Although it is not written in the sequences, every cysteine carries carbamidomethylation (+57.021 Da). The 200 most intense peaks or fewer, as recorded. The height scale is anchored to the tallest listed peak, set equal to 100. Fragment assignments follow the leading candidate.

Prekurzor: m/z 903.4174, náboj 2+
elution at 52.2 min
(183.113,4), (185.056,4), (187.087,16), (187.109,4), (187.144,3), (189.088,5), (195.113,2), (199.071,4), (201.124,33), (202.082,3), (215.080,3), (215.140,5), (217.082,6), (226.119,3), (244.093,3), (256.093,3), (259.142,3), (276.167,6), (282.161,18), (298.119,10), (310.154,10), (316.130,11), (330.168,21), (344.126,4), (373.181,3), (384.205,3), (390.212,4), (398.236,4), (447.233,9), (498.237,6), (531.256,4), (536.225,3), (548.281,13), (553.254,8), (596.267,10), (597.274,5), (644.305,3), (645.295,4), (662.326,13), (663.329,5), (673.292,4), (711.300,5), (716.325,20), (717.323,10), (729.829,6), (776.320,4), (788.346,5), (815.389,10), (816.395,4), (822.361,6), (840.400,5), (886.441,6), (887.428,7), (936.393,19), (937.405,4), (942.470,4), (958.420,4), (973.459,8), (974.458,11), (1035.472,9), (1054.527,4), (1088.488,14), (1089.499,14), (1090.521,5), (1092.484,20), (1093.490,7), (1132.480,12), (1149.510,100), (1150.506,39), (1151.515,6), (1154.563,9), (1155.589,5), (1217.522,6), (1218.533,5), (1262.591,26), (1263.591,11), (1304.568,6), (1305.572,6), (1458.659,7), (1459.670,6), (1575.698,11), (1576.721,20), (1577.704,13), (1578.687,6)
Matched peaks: {"553.254": "y4", "716.325": "y5 +Y", "815.389": "y6 +V", "886.441": "y7 +A", "973.459": "y8 +S", "1088.488": "y9 +D", "1217.522": "y10 +E", "1304.568": "y11 +S", "201.124": "b2 +LS", "1090.521": "b11", "536.225": "y4-NH3", "183.113": "b2-H2O", "717.323": "y5 M+1", "816.395": "y6 M+1", "1089.499": "y9 M+1", "1218.533": "y10 M+1", "1305.572": "y11 M+1"}
Sequences that fit:
1. LSSLTSEDSAVYFCAR [highly likely, 90%]
PTMs: only the fixed ones | Theoretical neutral mass: 1804.8302 Da | Precursor mass error: -5.5 ppm | Intensity explained: 20% | Cleavages seen: 9 of 15 | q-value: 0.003 | Specificity: one end was not made by the enzyme

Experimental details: Proteins were subjected to digestion with trypsin. The peptide ions were fragmented by HCD; the mass spectrometer was Q Exactive.